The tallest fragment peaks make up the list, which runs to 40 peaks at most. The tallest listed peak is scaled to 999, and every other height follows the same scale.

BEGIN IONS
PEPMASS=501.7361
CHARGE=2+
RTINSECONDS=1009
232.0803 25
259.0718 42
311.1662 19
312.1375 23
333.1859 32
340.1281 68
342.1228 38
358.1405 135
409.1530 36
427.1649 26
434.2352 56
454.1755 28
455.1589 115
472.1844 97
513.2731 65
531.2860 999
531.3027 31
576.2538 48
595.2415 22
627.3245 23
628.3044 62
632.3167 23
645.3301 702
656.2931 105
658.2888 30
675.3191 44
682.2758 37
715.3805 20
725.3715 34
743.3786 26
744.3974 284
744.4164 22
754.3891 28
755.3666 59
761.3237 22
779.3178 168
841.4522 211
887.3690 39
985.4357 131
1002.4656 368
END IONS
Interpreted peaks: 333.1859 -> y3, 434.2352 -> y4, 454.1755 -> b4-H2O, 472.1844 -> b4, 513.2731 -> y5-H2O, 531.2860 -> y5, 628.3044 -> y6-H2O, 1002.4656 -> prec
Leading candidate: C(cam)PVDPTTGR
Confidence: fairly confident, 90%
Competing matches: none close
Calculated monoisotopic mass: 1001.4600 Da | Intensity explained: 39% | Bonds covered: 3 of 8 | Neutral mass: 1001.458 Da

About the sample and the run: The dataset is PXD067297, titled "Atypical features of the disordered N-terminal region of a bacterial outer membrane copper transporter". The origin of the sample is Caulobacter vibrioides NA1000. Conditions of this sample: strain: NA1000; medium: PYE. The proteins had been digested by trypsin. For these measurements the instrument was timsTOF Pro.